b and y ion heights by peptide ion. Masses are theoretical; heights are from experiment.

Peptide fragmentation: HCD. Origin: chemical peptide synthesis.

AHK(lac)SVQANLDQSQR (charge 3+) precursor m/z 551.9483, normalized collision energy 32
175.119 Th, 17 y1
209.103 Th, 18 b2
248.629 Th, 4 b4++
259.638 Th, 1 y4++
298.164 Th, 6 b5++
303.178 Th, 9 y2
317.151 Th, 3 y5++
362.193 Th, 14 b6++
373.693 Th, 3 y6++
390.210 Th, 33 y3
397.711 Th, 12 b7++
409.219 Th, 26 b3
430.715 Th, 1 y7++
454.733 Th, 3 b8++
496.251 Th, 20 b4
511.275 Th, 7 b9++
518.268 Th, 70 y4
568.788 Th, 1 b10++
579.797 Th, 1 y10++
595.320 Th, 27 b5
623.313 Th, 1 y11++
633.295 Th, 100 y5
723.371 Th, 30 y12++
723.378 Th, 30 b6
746.379 Th, 38 y6
794.416 Th, 19 b7
860.422 Th, 25 y7
908.458 Th, 18 b8
931.459 Th, 25 y8
1021.543 Th, 2 b9
1059.518 Th, 1 y9
1136.569 Th, 2 b10

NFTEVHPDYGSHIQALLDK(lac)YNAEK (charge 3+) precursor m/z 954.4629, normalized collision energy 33
147.113 Th, 100 y1
262.119 Th, 60 b2
276.155 Th, 15 y2
347.193 Th, 16 y3
363.166 Th, 18 b3
461.235 Th, 39 y4
492.209 Th, 28 b4
591.277 Th, 22 b5
624.299 Th, 21 y5
692.799 Th, 52 b12++
728.336 Th, 46 b6
813.371 Th, 32 b14++
824.415 Th, 36 y6
848.889 Th, 23 b15++
939.442 Th, 53 y7
961.486 Th, 23 y16++
961.973 Th, 26 b17++
1019.000 Th, 10 y17++
1019.487 Th, 20 b18++
1052.526 Th, 48 y8
1067.526 Th, 64 y18++
1119.545 Th, 11 b19++
1136.056 Th, 27 y19++
1165.610 Th, 40 y9
1236.647 Th, 42 y10
1247.533 Th, 22 b11
1300.635 Th, 21 y22++
1364.706 Th, 32 y11
1384.592 Th, 18 b12
1477.790 Th, 16 y12

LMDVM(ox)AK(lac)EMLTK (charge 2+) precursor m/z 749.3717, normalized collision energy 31
147.113 Th, 63 y1
245.132 Th, 83 b2
248.160 Th, 42 y2
360.159 Th, 100 b3
361.245 Th, 28 y3
411.225 Th, 5 y6++
459.227 Th, 16 b4
492.285 Th, 34 y4
520.262 Th, 32 y8++
569.253 Th, 1 b9++
569.796 Th, 1 y9++
621.328 Th, 35 y5
676.319 Th, 6 b11++
821.444 Th, 3 y6
877.416 Th, 3 b7
892.481 Th, 40 y7
1006.458 Th, 5 b8
1039.516 Th, 32 y8
1138.585 Th, 7 y9
1253.612 Th, 4 y10
1384.652 Th, 1 y11

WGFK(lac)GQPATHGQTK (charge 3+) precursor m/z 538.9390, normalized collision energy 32
147.113 Th, 37 y1
248.160 Th, 22 y2
285.653 Th, 6 y5++
324.661 Th, 11 b5++
336.177 Th, 9 y6++
376.219 Th, 12 y3
391.176 Th, 17 b3
420.222 Th, 63 y8++
433.241 Th, 38 y4
437.216 Th, 3 b7++
512.762 Th, 13 y10++
523.259 Th, 1 b9++
570.299 Th, 31 y5
591.293 Th, 12 b4
612.820 Th, 16 y11++
620.299 Th, 3 b11++
648.314 Th, 14 b5
671.347 Th, 52 y6
686.354 Th, 17 y12++
714.865 Th, 24 y13++
742.384 Th, 13 y7
776.373 Th, 19 b6
839.437 Th, 100 y8
944.462 Th, 2 b8
1024.517 Th, 36 y10
1224.633 Th, 2 y11

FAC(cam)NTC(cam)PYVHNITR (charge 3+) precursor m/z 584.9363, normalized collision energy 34
175.119 Th, 17 y1
219.113 Th, 14 b2
276.167 Th, 4 y2
320.680 Th, 7 y5++
370.214 Th, 3 y6++
379.143 Th, 6 b3
389.251 Th, 6 y3
451.746 Th, 4 y7++
500.272 Th, 34 y8++
503.294 Th, 22 y4
580.287 Th, 16 y9++
630.811 Th, 3 y10++
640.353 Th, 49 y5
687.833 Th, 6 y11++
739.421 Th, 23 y6
767.848 Th, 6 y12++
803.367 Th, 2 y13++
902.484 Th, 15 y7
999.537 Th, 100 y8
1159.568 Th, 16 y9
1260.615 Th, 6 y10
1374.658 Th, 3 y11

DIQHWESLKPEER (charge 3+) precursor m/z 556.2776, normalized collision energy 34
175.119 Th, 21 y1
229.118 Th, 7 b2
265.632 Th, 18 y4++
304.162 Th, 23 y2
329.680 Th, 4 y5++
357.177 Th, 4 b3
429.738 Th, 4 y7++
433.204 Th, 7 y3
448.698 Th, 1 b7++
494.236 Th, 11 b4
530.257 Th, 100 y4
587.299 Th, 12 y9++
655.828 Th, 19 y10++
658.352 Th, 15 y5
680.315 Th, 8 b5
719.857 Th, 4 y11++
771.436 Th, 5 y6
809.358 Th, 9 b6
858.468 Th, 12 y7
896.390 Th, 12 b7
987.511 Th, 13 y8
1009.474 Th, 3 b8
1137.569 Th, 1 b9
1173.590 Th, 12 y9

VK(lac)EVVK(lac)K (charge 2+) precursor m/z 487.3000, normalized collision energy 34
147.113 Th, 15 y1
300.192 Th, 54 b2
347.229 Th, 81 y2
429.234 Th, 40 b3
437.766 Th, 26 y6++
446.297 Th, 42 y3
528.303 Th, 23 b4
545.366 Th, 38 y4
627.371 Th, 3 b5
674.408 Th, 100 y5
874.524 Th, 55 y6

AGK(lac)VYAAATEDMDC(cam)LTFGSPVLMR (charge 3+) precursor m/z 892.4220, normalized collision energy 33
129.066 Th, 11 b2
175.119 Th, 59 y1
306.159 Th, 9 y2
329.182 Th, 100 b3
419.243 Th, 14 y3
428.250 Th, 27 b4
517.761 Th, 5 b10++
591.314 Th, 8 b5
615.365 Th, 47 y5
662.351 Th, 15 b6
702.397 Th, 23 y6
733.388 Th, 17 b7
759.418 Th, 93 y7
804.425 Th, 14 b8
905.473 Th, 5 b9
906.487 Th, 78 y8
1007.534 Th, 66 y9
1034.515 Th, 10 b10
1120.618 Th, 12 y10
1251.073 Th, 9 b23++
1274.100 Th, 21 y22++

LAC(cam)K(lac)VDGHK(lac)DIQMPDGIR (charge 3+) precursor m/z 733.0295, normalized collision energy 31
175.119 Th, 62 y1
185.128 Th, 40 b2
279.156 Th, 15 y5++
288.203 Th, 5 y2
345.224 Th, 64 y3
408.700 Th, 2 b7++
460.251 Th, 6 y4
557.304 Th, 100 y5
634.801 Th, 8 b10++
644.344 Th, 6 b5
688.345 Th, 63 y6
691.348 Th, 6 y11++
719.859 Th, 19 y12++
759.371 Th, 9 b6
777.372 Th, 35 y13++
816.392 Th, 5 b7
816.403 Th, 40 y7
826.907 Th, 52 y14++
926.932 Th, 3 b15++
926.965 Th, 59 y15++
929.487 Th, 19 y8
953.451 Th, 4 b8
1044.514 Th, 29 y9
1244.630 Th, 20 y10
1381.689 Th, 6 y11
1438.711 Th, 4 y12
1509.737 Th, 1 b12
1553.738 Th, 6 y13
1652.806 Th, 6 y14

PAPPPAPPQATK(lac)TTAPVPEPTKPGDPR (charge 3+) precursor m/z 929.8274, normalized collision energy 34
169.097 Th, 7 b2
175.119 Th, 10 y1
266.150 Th, 4 b3
272.172 Th, 100 y2
363.203 Th, 9 b4
434.238 Th, 4 y8++
531.293 Th, 6 b6
541.273 Th, 3 y5
867.468 Th, 6 y8
1093.564 Th, 11 y10
1129.095 Th, 5 y21++
1261.666 Th, 5 y24++
1289.685 Th, 6 y12

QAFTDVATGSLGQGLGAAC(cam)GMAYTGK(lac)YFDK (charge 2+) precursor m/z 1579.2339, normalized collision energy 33
200.103 Th, 25 b2
262.140 Th, 39 y2
347.171 Th, 34 b3
409.208 Th, 59 y3
563.246 Th, 36 b5
572.271 Th, 52 y4
662.314 Th, 31 b6
829.409 Th, 100 y6
930.457 Th, 89 y7
1093.520 Th, 61 y8
1164.557 Th, 50 y9

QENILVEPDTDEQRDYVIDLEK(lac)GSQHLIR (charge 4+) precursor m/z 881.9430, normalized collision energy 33
175.119 Th, 50 y1
258.108 Th, 34 b2
288.203 Th, 26 y2
372.151 Th, 28 b3
377.222 Th, 5 y6++
401.287 Th, 16 y3
405.733 Th, 11 y7++
485.235 Th, 21 b4
505.791 Th, 27 y8++
538.346 Th, 18 y4
570.312 Th, 5 y9++
626.854 Th, 11 y10++
666.405 Th, 8 y5
740.910 Th, 10 y12++
753.437 Th, 23 y6
810.458 Th, 100 y7
900.447 Th, 43 y22+++
943.461 Th, 14 y23+++
976.484 Th, 12 y24+++
996.475 Th, 25 b25+++
1010.574 Th, 53 y8
1136.090 Th, 10 y18++
1139.617 Th, 36 y9
1193.574 Th, 6 b20++
1244.127 Th, 21 y20++
1252.701 Th, 23 y10
1254.585 Th, 15 b11
1258.095 Th, 8 b21++
1301.641 Th, 10 y21++
1350.167 Th, 68 y22++
1367.728 Th, 24 y11
1414.688 Th, 19 y23++
1464.223 Th, 11 y24++
1480.812 Th, 9 y12

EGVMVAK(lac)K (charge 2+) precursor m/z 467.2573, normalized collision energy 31
147.113 Th, 17 y1
187.071 Th, 35 b2
286.140 Th, 18 b3
324.691 Th, 11 y5++
347.229 Th, 33 y2
402.736 Th, 1 y7++
417.180 Th, 4 b4
418.266 Th, 100 y3
516.249 Th, 1 b5
517.334 Th, 83 y4
587.286 Th, 1 b6
648.375 Th, 61 y5
747.443 Th, 6 y6
804.465 Th, 7 y7